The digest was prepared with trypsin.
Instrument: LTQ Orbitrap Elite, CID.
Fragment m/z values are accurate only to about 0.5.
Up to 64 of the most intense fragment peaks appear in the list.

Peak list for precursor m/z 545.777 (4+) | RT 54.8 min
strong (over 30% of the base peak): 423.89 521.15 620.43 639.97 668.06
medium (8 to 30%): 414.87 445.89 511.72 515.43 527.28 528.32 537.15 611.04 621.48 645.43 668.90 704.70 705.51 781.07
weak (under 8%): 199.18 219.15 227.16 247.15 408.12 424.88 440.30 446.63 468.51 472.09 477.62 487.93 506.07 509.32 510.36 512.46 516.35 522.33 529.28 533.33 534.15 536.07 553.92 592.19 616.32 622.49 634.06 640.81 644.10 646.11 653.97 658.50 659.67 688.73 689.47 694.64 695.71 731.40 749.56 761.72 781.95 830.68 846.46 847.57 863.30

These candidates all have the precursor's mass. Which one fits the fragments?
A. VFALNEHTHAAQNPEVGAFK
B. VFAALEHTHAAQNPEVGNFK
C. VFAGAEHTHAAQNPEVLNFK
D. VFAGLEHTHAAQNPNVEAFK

It is C, VFAGAEHTHAAQNPEVLNFK. Tally of matched b and y ions: 9 for A, 7 for B, 19 for C and 9 for D.

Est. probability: 99%
Peak annotations: 408.12 is y3 +NFK, 521.15 is y4 +L, 620.43 is y5 +V, 846.46 is y7 +PE, 423.89 is y7(2+), 645.43 is y18(3+), 247.15 is b2 +VF, 511.72 is b10(2+), 611.04 is b12(2+) +AQ, 668.06 is b13(2+) +N, 781.07 is b15(2+) +PE, 445.89 is b5 or b13(3+), 522.33 is y4+i, 621.48 is y5+i